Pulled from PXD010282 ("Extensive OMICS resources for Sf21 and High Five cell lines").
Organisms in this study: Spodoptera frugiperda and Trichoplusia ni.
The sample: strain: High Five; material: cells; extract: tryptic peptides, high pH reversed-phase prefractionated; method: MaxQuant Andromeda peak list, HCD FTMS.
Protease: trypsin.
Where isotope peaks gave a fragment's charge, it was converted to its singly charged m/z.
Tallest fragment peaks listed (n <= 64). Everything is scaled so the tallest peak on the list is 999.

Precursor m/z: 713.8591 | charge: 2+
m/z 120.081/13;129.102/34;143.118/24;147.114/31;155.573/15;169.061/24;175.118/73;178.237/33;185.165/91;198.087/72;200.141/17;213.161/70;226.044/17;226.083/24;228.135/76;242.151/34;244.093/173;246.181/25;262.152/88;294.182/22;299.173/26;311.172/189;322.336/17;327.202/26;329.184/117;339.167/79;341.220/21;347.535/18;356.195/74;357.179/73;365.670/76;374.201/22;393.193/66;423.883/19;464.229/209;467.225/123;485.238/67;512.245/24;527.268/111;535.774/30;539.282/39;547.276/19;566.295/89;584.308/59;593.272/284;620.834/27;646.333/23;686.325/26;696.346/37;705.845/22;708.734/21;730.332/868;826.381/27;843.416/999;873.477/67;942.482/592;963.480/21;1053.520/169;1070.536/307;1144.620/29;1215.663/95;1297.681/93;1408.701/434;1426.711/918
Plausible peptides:
1) EGGLQVLHEAMSR (confidence 99%)
Modifications: none
Chemical formula: C59H99N19O20S
Share of listed intensity explained: 81%
Residues whose order the peaks leave open: none
Matched peaks:
m/z 169.061: b2-H2O
m/z 175.118: y1
m/z 185.165: int. VL-CO
m/z 200.141: int. QV-CO
m/z 213.161: int. VL
m/z 226.083: b3-H2O
m/z 228.135: int. QV
m/z 242.151: int. LQ
m/z 244.093: b3
m/z 262.152: y2
m/z 299.173: int. GLQ
m/z 329.184: a4
m/z 339.167: b4-H2O
m/z 341.220: int. LQV
m/z 356.195: int. GGLQ
m/z 357.179: b4
m/z 365.670: y6 2+
m/z 393.193: y3
m/z 464.229: y4
m/z 467.225: b5-H2O
m/z 485.238: b5
m/z 527.268: y9-NH3 2+
m/z 535.774: y9 2+
m/z 566.295: b6-H2O
m/z 584.308: b6
m/z 593.272: y5
m/z 620.834: y11 2+
m/z 730.332: y6
m/z 826.381: y7-NH3
m/z 843.416: y7
m/z 942.482: y8
m/z 963.480: b9
m/z 1053.520: y9-NH3
m/z 1070.536: y9
m/z 1297.681: y12
m/z 1426.711: precursor